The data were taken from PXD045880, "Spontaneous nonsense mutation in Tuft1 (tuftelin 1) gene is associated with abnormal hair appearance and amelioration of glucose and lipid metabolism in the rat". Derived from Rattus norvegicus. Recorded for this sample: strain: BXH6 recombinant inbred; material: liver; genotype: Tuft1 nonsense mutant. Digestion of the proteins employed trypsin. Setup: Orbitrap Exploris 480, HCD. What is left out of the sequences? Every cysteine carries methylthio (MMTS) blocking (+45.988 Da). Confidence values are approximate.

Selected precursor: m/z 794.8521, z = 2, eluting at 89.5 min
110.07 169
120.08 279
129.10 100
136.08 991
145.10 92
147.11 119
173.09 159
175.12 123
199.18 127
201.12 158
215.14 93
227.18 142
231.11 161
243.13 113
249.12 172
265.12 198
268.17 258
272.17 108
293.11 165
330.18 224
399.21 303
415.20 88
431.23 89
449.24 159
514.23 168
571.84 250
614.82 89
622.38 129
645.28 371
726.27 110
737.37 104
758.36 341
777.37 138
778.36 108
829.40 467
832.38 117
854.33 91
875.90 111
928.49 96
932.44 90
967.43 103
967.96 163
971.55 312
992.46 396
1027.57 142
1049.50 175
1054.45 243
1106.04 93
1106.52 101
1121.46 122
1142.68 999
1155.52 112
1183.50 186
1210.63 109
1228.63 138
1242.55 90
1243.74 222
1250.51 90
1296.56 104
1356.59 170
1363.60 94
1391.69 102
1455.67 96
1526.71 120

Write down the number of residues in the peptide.
The peptide is 13 residues long.

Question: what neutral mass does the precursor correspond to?
The calculation (m/z − 1.00728) × 2 returns 1587.690 Da.

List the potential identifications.
EYLESLQCLDSDK [0.99]

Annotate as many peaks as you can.
136.08	imm Y
1054.45	y9
265.12	a2
1183.50	y10
293.11	b2
147.11	y1
726.27	y6
1296.56	y11
967.43	y8
129.10	y1-H2O
854.33	y7

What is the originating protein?
E3 SUMO-protein ligase RanBP2 (Ranbp2, A0A8I5YC36), residues 213 to 225 (not unique: other genes encoding it, 1).

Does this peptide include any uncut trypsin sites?
Zero missed sites.

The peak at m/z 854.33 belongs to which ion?
m/z 854.33: y7, the last 7 residues (QCLDSDK), charge 1+.